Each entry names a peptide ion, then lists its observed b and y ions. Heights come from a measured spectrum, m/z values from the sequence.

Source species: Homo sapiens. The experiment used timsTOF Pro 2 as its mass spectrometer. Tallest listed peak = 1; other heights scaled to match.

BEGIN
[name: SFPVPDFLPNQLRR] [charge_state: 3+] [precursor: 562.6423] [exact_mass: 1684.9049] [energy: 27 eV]
mass         height       annotation
332.160      0.11         b(3)
522.309      0.21         y(8)^2
528.282      0.15         b(5)
579.823      0.35         y(9)^2
628.349      1.00         y(10)^2
677.883      0.21         y(11)^2
726.410      0.28         y(12)^2
783.458      0.17         y(6)
1255.691     0.04         y(10)
END

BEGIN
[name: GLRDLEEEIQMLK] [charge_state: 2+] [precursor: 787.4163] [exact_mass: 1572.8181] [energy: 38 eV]
mass         height       annotation
260.197      0.34         y(2)
327.214      0.38         b(3)
391.237      1.00         y(3)
442.241      0.58         b(4)
519.296      0.34         y(4)
555.325      0.55         b(5)
632.380      0.35         y(5)
684.367      0.69         b(6)
761.423      0.15         y(6)
813.410      0.39         b(7)
942.453      0.68         b(8)
1019.508     0.62         y(8)
1055.537     0.15         b(9)
1183.595     0.70         b(10)
1247.619     0.21         y(10)
1314.636     0.14         b(11)
1427.720     0.15         b(12)
END

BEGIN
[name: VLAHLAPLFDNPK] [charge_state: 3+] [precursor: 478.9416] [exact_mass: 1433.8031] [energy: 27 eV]
mass         height       annotation
421.256      0.36         b(4)
473.235      0.58         y(4)
534.340      0.17         b(5)
605.377      0.17         b(6)
620.304      1.00         y(5)
733.388      0.22         y(6)
END

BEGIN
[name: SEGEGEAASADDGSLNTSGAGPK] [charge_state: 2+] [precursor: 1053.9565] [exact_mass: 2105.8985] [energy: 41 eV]
mass         height       annotation
403.146      1.00         b(4)
460.167      0.37         b(5)
516.278      0.35         y(6)
589.210      0.15         b(6)
617.325      0.92         y(7)
660.247      0.34         b(7)
731.284      0.57         b(8)
731.368      0.49         y(8)
818.316      0.17         b(9)
889.353      0.17         b(10)
931.484      0.35         y(10)
988.506      0.60         y(11)
1004.380     0.86         b(11)
1103.533     0.17         y(12)
1119.407     0.97         b(12)
1218.560     0.68         y(13)
1263.461     0.17         b(14)
1289.597     0.85         y(14)
1376.545     0.17         b(15)
1376.629     0.62         y(15)
1447.666     0.15         y(16)
1518.703     0.15         y(17)
END

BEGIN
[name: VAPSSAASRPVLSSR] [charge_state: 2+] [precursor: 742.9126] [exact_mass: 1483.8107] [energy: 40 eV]
mass         height       annotation
349.183      0.36         y(3)
462.267      0.95         y(4)
513.267      0.19         b(6)
658.388      0.19         y(6)
827.437      0.91         b(9)
1217.660     0.17         y(12)
1310.706     1.00         b(14)
END

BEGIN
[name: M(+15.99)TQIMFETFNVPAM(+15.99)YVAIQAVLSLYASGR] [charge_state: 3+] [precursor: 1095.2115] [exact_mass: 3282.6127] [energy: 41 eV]
mass         height       annotation
390.210      0.85         y(4)
553.273      0.69         y(5)
666.357      1.00         y(6)
866.473      0.21         y(8)
965.541      0.21         y(9)
1036.579     0.83         y(10)
1348.758     0.19         y(13)
END

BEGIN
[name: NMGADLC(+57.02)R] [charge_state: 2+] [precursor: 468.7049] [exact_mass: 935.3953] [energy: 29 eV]
mass         height       annotation
246.091      0.08         b(2)
303.112      0.03         b(3)
335.150      0.35         y(2)
448.234      0.38         y(3)
489.176      0.19         b(5)
563.261      0.26         y(4)
634.298      0.39         y(5)
691.319      1.00         y(6)
822.360      0.11         y(7)
END

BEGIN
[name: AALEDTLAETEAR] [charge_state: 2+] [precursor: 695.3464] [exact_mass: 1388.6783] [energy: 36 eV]
mass         height       annotation
246.156      0.40         y(2)
256.166      0.32         b(3)
375.199      0.21         y(3)
476.246      0.08         y(4)
500.235      0.14         b(5)
601.283      0.29         b(6)
605.289      0.34         y(5)
676.326      1.00         y(6)
714.367      0.22         b(7)
789.410      0.07         y(7)
890.458      0.34         y(8)
1005.485     0.30         y(9)
1134.527     0.36         y(10)
1247.611     0.13         y(11)
END